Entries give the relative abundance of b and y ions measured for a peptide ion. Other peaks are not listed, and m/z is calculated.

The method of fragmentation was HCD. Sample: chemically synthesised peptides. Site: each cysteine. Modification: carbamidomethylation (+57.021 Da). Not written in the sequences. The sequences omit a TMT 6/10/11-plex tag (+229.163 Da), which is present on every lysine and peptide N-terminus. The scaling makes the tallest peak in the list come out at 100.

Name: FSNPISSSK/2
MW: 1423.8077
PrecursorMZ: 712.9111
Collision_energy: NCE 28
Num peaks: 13
376.2757 26 y1
377.2386 57 b1
463.3078 16 y2
464.2707 33 b2
550.3398 28 y3
578.3136 100 b3
637.3718 52 y4
675.3663 13 b4
788.4504 31 b5
847.5087 92 y6
875.4824 14 b6
961.5516 15 y7
1048.5836 24 y8

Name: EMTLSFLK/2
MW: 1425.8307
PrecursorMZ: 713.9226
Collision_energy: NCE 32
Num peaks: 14
359.2128 100 b1
376.2757 96 y1
489.3598 54 y2
490.2533 60 b2
591.3010 72 b3
636.4282 45 y3
704.3850 63 b4
723.4603 94 y4
791.4171 60 b5
836.5443 47 y5
937.5920 51 y6
938.4855 30 b6
1051.5696 42 b7
1068.6324 57 y7

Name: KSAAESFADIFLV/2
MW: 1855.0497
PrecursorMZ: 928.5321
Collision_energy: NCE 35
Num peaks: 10
231.1703 1 y2
516.8081 5 b6^2
587.4281 1 b1
590.3423 6 b7^2
625.8609 6 b8^2
683.3744 100 b9^2
739.9164 14 b10^2
813.4506 4 b11^2
945.5770 1 b5
1365.7415 5 b9

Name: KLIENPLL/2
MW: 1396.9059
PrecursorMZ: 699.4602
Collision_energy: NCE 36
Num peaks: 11
245.1860 3 y2
342.2387 7 y3
471.8231 28 b4^2
528.8445 100 b5^2
577.3709 36 b6^2
587.4281 9 b1
633.9129 12 b7^2
700.5121 8 b2
813.5963 6 b3
942.6389 9 b4
1056.6818 23 b5